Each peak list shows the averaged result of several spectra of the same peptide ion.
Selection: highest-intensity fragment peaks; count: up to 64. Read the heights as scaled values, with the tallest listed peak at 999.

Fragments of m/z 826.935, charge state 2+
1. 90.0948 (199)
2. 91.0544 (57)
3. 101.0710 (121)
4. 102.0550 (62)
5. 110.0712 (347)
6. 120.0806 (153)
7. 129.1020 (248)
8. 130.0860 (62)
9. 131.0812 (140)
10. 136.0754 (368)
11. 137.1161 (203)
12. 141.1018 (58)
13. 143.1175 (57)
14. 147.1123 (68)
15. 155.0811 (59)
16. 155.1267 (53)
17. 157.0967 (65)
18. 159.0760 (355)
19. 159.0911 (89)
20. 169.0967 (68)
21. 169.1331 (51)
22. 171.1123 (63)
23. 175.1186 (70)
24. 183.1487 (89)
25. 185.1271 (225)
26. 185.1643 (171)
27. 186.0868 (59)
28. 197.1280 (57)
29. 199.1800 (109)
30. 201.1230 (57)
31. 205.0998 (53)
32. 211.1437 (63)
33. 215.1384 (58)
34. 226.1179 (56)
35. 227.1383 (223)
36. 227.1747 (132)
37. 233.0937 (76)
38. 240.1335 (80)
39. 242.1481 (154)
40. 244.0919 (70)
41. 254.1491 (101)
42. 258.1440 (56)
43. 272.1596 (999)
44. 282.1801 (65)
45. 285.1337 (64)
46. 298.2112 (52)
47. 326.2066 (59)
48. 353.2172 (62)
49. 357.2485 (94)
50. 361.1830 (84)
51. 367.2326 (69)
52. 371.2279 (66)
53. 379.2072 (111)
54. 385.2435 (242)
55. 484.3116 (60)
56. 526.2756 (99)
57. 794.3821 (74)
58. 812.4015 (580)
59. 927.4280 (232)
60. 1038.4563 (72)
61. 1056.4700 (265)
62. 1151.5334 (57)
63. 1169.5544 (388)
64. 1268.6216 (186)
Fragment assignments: y(1) +R(+10) (185.1271), y(2) +G (242.1481), y(3) +H (379.2072), y(4) +F (526.2756), y(7) +GTQ (812.4015), y(8) +D (927.4280), y(9) +E (1056.4700), y(10) +L (1169.5544), y(11) +V (1268.6216), b(2) +SA (159.0760), b(3) +L (272.1596), b(4) +L (385.2435), b(5) +V (484.3116), y(9)-H2O (1038.4563), y(10)-H2O (1151.5334), b(3)-H2O (254.1491), b(4)-H2O (367.2326), a(2) (131.0812), a(4) (357.2485), LL-CO internal (199.1800), LL internal (227.1747), FH internal (285.1337), ALL internal (298.2112), Imm-Q (101.0710), Imm-E (102.0550), Imm-H (110.0712), Imm-F (120.0806)
Peptide call: SALLVLEDGTQFHGR(+10) [99%]
Elemental formula: C66[13C]6H115N17[15N]4O23
Matched intensity: 62%
From protein: Carbamoyl phosphate synthase small chain (carA, P0A6F1)
Protein positions: 4-18
Taxon: Escherichia coli
Order not shown by the fragments: S1-A2, G9-Q11

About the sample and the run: The sample derives from Escherichia coli. Acquired with HCD fragmentation.